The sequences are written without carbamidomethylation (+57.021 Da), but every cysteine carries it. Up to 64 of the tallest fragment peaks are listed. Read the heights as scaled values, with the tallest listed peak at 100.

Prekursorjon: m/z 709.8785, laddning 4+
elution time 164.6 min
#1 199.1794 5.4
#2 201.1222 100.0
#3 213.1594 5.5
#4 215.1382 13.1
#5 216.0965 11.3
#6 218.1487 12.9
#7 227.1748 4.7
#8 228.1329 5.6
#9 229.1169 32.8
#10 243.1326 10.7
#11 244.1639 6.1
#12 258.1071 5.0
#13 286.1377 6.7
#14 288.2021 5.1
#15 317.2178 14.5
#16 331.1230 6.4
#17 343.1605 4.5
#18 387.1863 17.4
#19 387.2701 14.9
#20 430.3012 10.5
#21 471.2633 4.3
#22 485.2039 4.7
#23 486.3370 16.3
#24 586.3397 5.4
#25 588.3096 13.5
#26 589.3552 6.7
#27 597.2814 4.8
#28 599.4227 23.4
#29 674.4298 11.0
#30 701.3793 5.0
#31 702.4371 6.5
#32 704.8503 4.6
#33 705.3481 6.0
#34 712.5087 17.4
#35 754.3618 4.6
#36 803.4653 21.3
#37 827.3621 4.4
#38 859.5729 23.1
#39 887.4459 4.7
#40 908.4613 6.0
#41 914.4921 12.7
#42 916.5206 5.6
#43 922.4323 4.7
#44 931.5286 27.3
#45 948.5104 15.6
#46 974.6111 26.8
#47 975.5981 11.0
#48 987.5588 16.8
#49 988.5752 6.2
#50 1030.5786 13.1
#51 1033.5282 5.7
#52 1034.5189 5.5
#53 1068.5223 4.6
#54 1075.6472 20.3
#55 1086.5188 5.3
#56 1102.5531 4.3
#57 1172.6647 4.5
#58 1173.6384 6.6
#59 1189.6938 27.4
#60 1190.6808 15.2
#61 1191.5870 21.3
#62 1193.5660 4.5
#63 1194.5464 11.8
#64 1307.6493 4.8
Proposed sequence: LQ[+0.9840]VEHPVTECITGLDLVQEMILVAK
ID confidence: 70%
Could also be: LQVEHPVTECITGLDLVQEMILVAK at M+1, probability 25%
Deamidation and a 13C precursor both add about 1 Da.
Protein's organism: Mus musculus
Neutral mass: 2835.485 Da
Ions assigned (first sequence):
218.1487	y2
317.2178	y3
430.3012	y4
674.4298	y6
803.4653	y7
931.5286	y8
1030.5786	y9
908.4613	y24^3
243.1326	b2
705.3481	b6
1034.5189	b9
1194.5464	b10
1307.6493	b11
704.8503	b12^2
201.1222	y2-NH3
914.4921	y8-NH3
887.4459	b8-H2O
215.1382	a2
286.1377	internal-GLD
387.1863	internal-TGLD

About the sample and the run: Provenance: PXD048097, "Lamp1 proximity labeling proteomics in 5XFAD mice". The biological material was derived from Mus musculus. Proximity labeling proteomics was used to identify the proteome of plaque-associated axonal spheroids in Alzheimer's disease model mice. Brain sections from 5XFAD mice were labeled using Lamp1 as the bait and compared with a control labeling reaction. Sample conditions: treatment: proximity labeling with Lamp1 bait. For digestion, trypsin was used. Precursors were fragmented using HCD; instrument: Q Exactive.